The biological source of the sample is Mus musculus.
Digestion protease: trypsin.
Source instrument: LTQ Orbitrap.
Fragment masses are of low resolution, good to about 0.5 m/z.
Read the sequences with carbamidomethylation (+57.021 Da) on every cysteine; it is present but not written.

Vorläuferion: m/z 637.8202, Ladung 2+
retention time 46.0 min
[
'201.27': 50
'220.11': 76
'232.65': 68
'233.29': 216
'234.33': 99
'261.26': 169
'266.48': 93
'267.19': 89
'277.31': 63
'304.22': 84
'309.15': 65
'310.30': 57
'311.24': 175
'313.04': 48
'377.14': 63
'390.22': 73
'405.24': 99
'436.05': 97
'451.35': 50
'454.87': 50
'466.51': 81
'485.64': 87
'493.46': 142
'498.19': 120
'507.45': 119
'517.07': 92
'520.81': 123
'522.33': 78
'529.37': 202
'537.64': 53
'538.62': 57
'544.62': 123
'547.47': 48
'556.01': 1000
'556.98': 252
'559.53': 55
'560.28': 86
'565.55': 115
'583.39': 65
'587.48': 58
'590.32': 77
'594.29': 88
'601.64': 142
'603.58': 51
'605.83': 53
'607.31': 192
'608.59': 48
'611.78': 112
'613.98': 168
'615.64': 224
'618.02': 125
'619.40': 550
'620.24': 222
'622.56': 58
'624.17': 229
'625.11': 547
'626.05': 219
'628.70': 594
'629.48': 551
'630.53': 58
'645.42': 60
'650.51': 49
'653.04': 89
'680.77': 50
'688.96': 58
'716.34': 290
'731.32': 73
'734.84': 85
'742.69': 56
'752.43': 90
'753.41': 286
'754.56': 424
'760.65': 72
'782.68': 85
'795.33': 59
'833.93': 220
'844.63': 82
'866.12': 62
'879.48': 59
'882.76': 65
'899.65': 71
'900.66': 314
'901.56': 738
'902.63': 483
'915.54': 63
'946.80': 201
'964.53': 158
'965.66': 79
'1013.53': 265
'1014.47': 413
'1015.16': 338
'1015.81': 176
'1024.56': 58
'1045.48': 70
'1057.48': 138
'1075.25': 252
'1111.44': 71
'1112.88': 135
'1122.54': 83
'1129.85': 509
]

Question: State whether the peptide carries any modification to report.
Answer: Yes, the following: a heavy SILAC label on K11.

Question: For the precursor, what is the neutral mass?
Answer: Neutral mass: 1273.626 Da; formula: (m/z − 1.00728) × 2.

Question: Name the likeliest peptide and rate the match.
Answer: YPLFEGQETGK(+6)
Estimated probability: 0.99
Other candidates: none in contention

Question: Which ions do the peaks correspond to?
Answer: a2 233.29, b2 261.26, y3 311.24, y8²⁺ 451.35, a4 493.46, y6-H2O 607.31, y6 625.11, y6+i 626.05, precursor-H2O²⁺ 628.70, b5 650.51, y7 754.56, y8 901.56, y8+i 902.63, b8 964.53, b8+i 965.66, y9 1014.47, b10 1122.54

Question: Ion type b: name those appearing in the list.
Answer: b2, b5, b8 and b10.